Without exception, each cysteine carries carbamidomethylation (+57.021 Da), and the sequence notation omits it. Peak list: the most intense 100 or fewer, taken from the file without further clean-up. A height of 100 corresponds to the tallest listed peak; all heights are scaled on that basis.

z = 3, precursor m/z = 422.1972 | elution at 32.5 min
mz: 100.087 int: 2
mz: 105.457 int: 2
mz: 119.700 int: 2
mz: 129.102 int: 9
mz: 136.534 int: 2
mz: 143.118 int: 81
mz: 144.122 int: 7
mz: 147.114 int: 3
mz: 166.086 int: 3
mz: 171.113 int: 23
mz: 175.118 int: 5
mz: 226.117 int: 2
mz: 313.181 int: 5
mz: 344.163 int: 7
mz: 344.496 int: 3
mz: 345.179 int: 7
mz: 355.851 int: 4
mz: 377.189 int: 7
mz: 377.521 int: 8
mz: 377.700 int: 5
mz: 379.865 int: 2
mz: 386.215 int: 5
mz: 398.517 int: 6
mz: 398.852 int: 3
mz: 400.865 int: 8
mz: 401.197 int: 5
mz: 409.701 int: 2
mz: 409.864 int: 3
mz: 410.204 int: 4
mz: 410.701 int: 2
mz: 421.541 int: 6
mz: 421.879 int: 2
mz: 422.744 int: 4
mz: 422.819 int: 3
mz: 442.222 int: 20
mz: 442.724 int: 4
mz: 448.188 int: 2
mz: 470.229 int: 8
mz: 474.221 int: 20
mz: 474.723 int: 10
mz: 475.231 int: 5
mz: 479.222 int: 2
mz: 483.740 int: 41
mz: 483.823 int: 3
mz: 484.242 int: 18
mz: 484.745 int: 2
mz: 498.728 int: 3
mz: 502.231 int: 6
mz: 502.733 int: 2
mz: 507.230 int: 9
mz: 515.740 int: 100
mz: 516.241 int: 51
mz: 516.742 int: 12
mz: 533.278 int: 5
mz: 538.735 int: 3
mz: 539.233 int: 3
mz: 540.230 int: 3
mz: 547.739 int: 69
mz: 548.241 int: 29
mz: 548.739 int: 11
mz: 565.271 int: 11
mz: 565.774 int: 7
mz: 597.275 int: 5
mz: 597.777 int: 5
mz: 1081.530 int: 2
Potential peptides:
* AVM(ox)EEM(ox)RPNR: firm
Modifications: oxidation on M3 and oxidation on M6
Formula: C49H85N17O18S2
Precursor mass error: -0.2 ppm
Stretches of unproven order: M6-R7, P8-N9
Annotation: y1 175.118; y3 386.215; y5 2+ 345.179; y6 2+ 409.701; y7 2+ 474.221; y8 2+ 547.739; y9 2+ 597.275; y9 3+ 398.517; b2 171.113; y5-CH4SO 2+ 313.181; y6-CH4SO 2+ 377.700; y7-CH4SO 2+ 442.222; y8-CH4SO 2+ 515.740; y8-H2O 2+ 538.735; y9-CH4SO 2+ 565.271; a2 143.118; p-CH4SO 3+ 400.865; M(ox)RP internal 401.197; a2 13C 144.122; y9 3+ 13C 398.852; y7-CH4SO 2+ 13C 442.724; y7 2+ 13C 474.723; y8-CH4SO 2+ 13C 516.241; y8-CH4SO 2+ 13C2 516.742; y8-H2O 2+ 13C 539.233; y8 2+ 13C 548.241; y8 2+ 13C2 548.739; y9-CH4SO 2+ 13C 565.774; y9 2+ 13C 597.777

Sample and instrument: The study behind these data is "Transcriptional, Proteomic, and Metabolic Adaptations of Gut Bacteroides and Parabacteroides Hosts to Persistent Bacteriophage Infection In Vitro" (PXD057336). Enzyme used for proteolysis: trypsin. Spectra were acquired by HCD fragmentation; the instrument was Orbitrap Exploris 480.